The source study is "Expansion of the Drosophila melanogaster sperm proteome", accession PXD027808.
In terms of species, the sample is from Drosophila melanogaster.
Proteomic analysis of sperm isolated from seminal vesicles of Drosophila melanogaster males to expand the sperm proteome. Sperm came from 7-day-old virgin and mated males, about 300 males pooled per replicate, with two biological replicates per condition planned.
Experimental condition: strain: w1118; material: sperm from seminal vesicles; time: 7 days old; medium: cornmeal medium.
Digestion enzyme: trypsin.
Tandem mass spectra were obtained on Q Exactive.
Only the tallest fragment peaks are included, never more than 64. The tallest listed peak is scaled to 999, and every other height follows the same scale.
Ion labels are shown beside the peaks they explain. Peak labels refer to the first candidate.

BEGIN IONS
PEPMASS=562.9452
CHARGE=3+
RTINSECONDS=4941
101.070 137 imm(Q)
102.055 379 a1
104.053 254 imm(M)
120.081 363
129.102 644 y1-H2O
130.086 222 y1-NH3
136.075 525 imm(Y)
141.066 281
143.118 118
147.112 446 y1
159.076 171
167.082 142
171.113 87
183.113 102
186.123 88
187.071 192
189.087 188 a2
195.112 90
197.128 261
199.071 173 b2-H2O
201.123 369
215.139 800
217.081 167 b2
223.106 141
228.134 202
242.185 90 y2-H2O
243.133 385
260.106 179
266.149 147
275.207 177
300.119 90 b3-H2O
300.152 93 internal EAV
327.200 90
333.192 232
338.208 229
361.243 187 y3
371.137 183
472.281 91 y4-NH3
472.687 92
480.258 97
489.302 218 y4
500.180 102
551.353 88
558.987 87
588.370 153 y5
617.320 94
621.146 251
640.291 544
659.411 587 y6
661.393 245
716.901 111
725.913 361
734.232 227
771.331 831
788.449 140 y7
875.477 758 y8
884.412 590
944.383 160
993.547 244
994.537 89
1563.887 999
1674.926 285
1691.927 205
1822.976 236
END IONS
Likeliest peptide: ESTMSYISEAVQTLK
P(correct): 99%
Alternatives: none
Modified residues: none
Elemental formula: C72H119N17O27S
Calculated monoisotopic mass: 1685.8182 Da
Mass error: -2.6 ppm
Intensity explained: 34%
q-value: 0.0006
Measured neutral mass: 1685.814 Da
Likely co-fragmented peptide: ELLMC[+57.0215]FWK (2+, m/z 563.77): b2 243.13, y2 333.19, y3 480.26, y4 640.29, y5 771.33, y6 884.41